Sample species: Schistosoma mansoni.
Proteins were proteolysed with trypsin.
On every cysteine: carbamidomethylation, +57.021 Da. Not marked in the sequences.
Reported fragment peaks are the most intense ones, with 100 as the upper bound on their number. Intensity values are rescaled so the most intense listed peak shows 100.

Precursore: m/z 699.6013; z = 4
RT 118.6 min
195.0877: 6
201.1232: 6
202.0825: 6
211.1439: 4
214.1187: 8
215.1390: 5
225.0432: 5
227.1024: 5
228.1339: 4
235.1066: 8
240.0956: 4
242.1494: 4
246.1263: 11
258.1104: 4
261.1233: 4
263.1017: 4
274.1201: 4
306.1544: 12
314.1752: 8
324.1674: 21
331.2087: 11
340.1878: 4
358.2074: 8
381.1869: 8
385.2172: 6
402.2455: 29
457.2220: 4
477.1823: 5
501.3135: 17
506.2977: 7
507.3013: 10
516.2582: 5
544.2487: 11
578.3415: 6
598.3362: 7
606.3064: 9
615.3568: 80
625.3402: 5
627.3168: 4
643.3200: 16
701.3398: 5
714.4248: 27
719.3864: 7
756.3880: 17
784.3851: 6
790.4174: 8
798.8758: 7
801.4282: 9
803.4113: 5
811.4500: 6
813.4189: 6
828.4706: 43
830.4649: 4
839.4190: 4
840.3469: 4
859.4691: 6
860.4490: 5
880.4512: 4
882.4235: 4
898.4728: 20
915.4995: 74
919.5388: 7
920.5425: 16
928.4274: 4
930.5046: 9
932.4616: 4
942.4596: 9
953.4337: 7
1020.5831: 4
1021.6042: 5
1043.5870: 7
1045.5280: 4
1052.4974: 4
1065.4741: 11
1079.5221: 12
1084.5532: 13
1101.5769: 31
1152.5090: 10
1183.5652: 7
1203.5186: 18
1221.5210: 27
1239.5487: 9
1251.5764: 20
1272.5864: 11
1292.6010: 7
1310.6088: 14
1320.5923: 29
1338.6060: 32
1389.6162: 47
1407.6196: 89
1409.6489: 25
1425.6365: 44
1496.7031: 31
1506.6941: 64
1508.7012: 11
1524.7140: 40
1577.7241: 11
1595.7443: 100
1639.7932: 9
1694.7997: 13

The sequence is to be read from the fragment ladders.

Precursor m/z 699.6013, charge 4+, neutral mass 2794.376 Da.

Starting from water plus a proton (19.018), the y series reads from the C-terminus:
y? 331.2087: +312.1909 = a gap consistent with R + R
y? 402.2455: +71.0368 = A
y? 501.3135: +99.0680 = V
y? 615.3568: +114.0433 = N
y? 714.4248: +99.0680 = V
y? 828.4706: +114.0458 = N
y? 915.4995: +87.0289 = S
y? 1101.5769: +186.0774 = W
Between the last y ion and the whole peptide (MH+): 1693.81 = a stretch that the mass alone does not identify

The b series goes from the N-terminus, and its starting value is a proton (1.007):
b? 324.1674: +323.1601 = a stretch that the mass alone does not identify
b? 381.1869: +57.0195 = G
b? 544.2487: +163.0618 = Y
b? 643.3200: +99.0713 = V
b? 813.4189: +170.0989 = a gap (could be A + V, or G + L/I, in either order)
b? 942.4596: +129.0407 = E
b? 1079.5221: +137.0625 = H
b? 1251.5764: +172.0543 = a gap (could be D + G, in either order)
b? 1338.6060: +87.0296 = S
b? 1425.6365: +87.0305 = S
b? 1524.7140: +99.0775 = V
b? 1595.7443: +71.0303 = A
b? 1694.7997: +99.0554 = V

These singly charged ions give only part of the sequence: {323.1601}GYV{170.0989}EH{172.0543}SSVAVWSNVNVA{312.1909}.

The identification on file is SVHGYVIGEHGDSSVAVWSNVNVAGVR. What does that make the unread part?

323.1601 = SVH (calculated 323.159)
170.0989 = IG (calculated 170.106)
172.0543 = GD (calculated 172.048)
312.1909 = GVR (calculated 312.191)
Its calculated mass is 2794.379 Da, and the precursor gives 2794.376.

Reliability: 99%
Labelled peaks:
195.0877  int HG
202.0825  int SN
214.1187  int NV
228.1339  int VAG
274.1201  int WS
306.1544  b3-H2O
324.1674  b3
331.2087  y3
381.1869  b4
385.2172  y4-NH3
402.2455  y4
457.2220  int VHGY
501.3135  y5
516.2582  a5
544.2487  b5
598.3362  y6-NH3
615.3568  y6
643.3200  b6
714.4248  y7
811.4500  y8-NH3
813.4189  b8
828.4706  y8
898.4728  y9-NH3
915.4995  y9
932.4616  p+++
942.4596  b9
1079.5221  b10
1084.5532  y10-NH3
1101.5769  y10
1251.5764  b12
1310.6088  a13
1320.5923  b13-H2O
1338.6060  b13
1407.6196  b14-H2O
1425.6365  b14
1496.7031  a15
1506.6941  b15-H2O
1524.7140  b15
1577.7241  b16-H2O
1595.7443  b16
1694.7997  b17